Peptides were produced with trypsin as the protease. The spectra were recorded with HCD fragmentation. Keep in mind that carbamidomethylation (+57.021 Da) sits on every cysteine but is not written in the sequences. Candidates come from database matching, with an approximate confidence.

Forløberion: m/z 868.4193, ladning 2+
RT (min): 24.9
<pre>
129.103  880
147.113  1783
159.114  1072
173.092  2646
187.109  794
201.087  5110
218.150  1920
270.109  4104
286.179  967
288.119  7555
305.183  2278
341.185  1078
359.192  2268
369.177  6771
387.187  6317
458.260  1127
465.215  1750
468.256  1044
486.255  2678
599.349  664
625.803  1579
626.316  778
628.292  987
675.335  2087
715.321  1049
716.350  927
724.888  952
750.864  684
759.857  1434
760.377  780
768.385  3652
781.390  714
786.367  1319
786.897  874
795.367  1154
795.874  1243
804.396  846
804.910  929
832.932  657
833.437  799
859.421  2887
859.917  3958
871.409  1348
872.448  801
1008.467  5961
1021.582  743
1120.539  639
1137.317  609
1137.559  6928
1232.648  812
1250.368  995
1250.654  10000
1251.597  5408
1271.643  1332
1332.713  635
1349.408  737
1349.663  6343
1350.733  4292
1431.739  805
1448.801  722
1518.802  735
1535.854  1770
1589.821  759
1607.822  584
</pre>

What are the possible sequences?
AESVVLEHRSYCSAK
Match probability: 99%

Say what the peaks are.
129.103 (y1-H2O) | 147.113 (y1) | 159.114 (int(SV-CO)) | 173.092 (a2) | 187.109 (int(SV)) | 201.087 (b2) | 218.150 (y2) | 270.109 (b3-H2O) | 288.119 (b3) | 305.183 (y3) | 359.192 (a4) | 369.177 (b4-H2O) | 387.187 (b4) | 458.260 (a5) | 465.215 (y4) | 486.255 (b5) | 625.803 (y10^2) | 675.335 (y11^2) | 759.857 (b13^2) | 768.385 (y13^2) | 786.367 (b14-H2O^2) | 795.367 (b14^2) | 795.874 (b14^2 M+1) | 859.421 (precursor-H2O^2) | 859.917 (precursor-NH3^2) | 871.409 (y7) | 1008.467 (y8) | 1271.643 (b11) | 1349.663 (y11)

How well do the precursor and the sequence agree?
theoretical_mz=868.4252; error=-6.8 ppm.

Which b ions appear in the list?
b2, b3, b4, b5, b11, b13 and b14.

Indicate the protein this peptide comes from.
Chitinase domain-containing protein 1 (CHID1, Q9BWS9), residues 57 to 71.

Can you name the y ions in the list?
y1, y2, y3, y4, y7, y8, y10, y11 and y13.